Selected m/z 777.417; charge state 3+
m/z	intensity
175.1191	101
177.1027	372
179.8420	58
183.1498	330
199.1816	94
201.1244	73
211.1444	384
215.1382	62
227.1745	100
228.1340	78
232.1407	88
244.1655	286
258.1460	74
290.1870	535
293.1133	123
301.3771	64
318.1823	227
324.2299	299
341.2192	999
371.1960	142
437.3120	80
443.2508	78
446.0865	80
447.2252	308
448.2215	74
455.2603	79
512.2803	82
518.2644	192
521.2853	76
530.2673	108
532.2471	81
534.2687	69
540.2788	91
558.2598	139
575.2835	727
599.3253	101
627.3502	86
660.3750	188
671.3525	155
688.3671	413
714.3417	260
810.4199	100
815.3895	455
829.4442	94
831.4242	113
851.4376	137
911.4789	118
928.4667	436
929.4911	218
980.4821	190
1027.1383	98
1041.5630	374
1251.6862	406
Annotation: {"y2": 244.1655, "y3": 341.2192, "y4": 455.2603, "y4 2+": 228.1340, "y5": 512.2803, "y6": 599.3253, "y7": 714.3417, "y8": 815.3895, "y9": 928.4667, "y10": 1041.5630, "y10 2+": 521.2853, "y12": 1251.6862, "b2": 318.1823, "b3": 447.2252, "b4": 518.2644, "b5": 575.2835, "b6": 688.3671, "b7": 851.4376, "b8": 980.4821, "a1": 177.1027, "a2": 290.1870, "a6": 660.3750, "int PI-CO": 183.1498, "int II-CO": 199.1816, "int PI": 211.1444, "int IT": 215.1382, "int II": 227.1745, "int YE": 293.1133, "int PII": 324.2299, "int LEAG": 371.1960, "int PIII": 437.3120, "int IITD": 443.2508}
Candidates, best first:
* (+57.02)-FLEAGIYEVPIIITDSGNPPK	leaning, 70%
* none of these	doubtful, 30%
Precursor neutral mass: 2329.229 Da

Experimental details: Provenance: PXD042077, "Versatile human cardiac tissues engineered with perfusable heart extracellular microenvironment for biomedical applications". This one is from Sus scrofa domesticus. enzyme=trypsin. How were the spectra acquired? On Q Exactive HF, using HCD.